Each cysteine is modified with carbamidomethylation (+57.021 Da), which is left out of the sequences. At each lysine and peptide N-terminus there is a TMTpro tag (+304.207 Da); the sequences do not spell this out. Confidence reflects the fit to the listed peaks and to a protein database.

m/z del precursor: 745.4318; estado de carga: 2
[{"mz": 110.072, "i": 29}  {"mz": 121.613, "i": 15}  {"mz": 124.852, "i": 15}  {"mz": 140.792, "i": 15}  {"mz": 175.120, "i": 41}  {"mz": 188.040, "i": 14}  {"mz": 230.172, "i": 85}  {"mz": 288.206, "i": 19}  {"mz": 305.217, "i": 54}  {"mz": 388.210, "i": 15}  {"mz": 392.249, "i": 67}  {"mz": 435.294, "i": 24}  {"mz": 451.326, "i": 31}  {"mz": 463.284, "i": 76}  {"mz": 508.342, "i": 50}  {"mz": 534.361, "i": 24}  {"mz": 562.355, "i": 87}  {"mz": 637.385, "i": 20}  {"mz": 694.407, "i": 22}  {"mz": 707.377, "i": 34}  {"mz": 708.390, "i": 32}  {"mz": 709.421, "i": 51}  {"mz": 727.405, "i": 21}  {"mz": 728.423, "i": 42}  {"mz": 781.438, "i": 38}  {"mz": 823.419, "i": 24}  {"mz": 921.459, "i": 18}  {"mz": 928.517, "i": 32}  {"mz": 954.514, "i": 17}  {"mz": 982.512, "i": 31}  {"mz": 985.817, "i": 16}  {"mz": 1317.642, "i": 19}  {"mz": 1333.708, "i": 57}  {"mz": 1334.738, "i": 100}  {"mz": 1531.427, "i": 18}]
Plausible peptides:
1) SAVFSGEGK - 0.99
Mass error: +3.8 ppm | Backbone bonds with an ion: 8 of 8 | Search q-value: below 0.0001 | From protein: Pleckstrin homology domain-containing family A member 6 (Plekha6, Q7TQG1) | Taxon: Mus musculus | Order not fixed by the main ion series: none
Peaks accounted for: 451.326 y1, 508.342 y2, 637.385 y3, 694.407 y4, 781.438 y5, 928.517 y6, 392.249 b1, 463.284 b2, 562.355 b3, 709.421 b4, 982.512 b7, 435.294 a2, 534.361 a3, 305.217 tag ion

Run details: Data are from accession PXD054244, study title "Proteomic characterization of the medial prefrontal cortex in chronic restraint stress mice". organism=Mus musculus. Recorded for this sample: material: medial prefrontal cortex. The proteins had been digested by trypsin. Which instrument? Orbitrap Fusion Lumos.